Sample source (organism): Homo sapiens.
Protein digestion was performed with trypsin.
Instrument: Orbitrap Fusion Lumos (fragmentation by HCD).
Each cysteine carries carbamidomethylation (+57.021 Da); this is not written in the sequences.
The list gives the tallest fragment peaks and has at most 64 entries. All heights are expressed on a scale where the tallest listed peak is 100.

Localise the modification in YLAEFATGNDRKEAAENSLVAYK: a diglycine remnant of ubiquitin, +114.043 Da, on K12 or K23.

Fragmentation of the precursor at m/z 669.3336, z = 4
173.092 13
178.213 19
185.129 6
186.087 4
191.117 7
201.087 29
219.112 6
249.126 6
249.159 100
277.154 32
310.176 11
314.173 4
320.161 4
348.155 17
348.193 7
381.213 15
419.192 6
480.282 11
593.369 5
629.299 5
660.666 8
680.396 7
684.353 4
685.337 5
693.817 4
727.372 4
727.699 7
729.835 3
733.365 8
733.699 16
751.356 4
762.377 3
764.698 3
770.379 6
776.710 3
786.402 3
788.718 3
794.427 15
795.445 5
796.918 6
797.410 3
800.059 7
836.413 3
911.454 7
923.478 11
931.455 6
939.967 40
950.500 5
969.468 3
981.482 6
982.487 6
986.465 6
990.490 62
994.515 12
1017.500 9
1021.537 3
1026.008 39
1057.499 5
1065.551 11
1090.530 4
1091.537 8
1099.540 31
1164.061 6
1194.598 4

The modification is placed on K12, which gives YLAEFATGNDRK[GG]EAAENSLVAYK. y3 at 381.213, y9 at 994.515 and y10 at 1065.551: consistent with K12, not with K23.

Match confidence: 0.99
Assigned peaks: 310.176 = y2; 381.213 = y3; 480.282 = y4; 593.369 = y5; 680.396 = y6; 794.427 = y7; 923.478 = y8; 994.515 = y9; 1065.551 = y10; 1194.598 = y11; 796.918 = y13(2+); 911.454 = y15(2+); 939.967 = y16(2+); 990.490 = y17(2+); 660.666 = y17(3+); 1026.008 = y18(2+); 684.353 = y18(3+); 1099.540 = y19(2+); 733.365 = y19(3+); 1164.061 = y20(2+); 800.059 = y21(3+); 277.154 = b2; 348.193 = b3; 931.455 = y16-17(2+); 981.482 = y17-18(2+); 1017.500 = y18-17(2+); 1090.530 = y19-18(2+); 249.159 = a2; 173.092 = AT internal; 185.129 = LA internal; 191.117 = FA-28 internal; 201.087 = AE internal; 219.112 = FA internal; 314.173 = LAE internal; 320.161 = FAT internal; 348.155 = AEF internal; 419.192 = AEFA internal; 733.699 = y19(3+)+i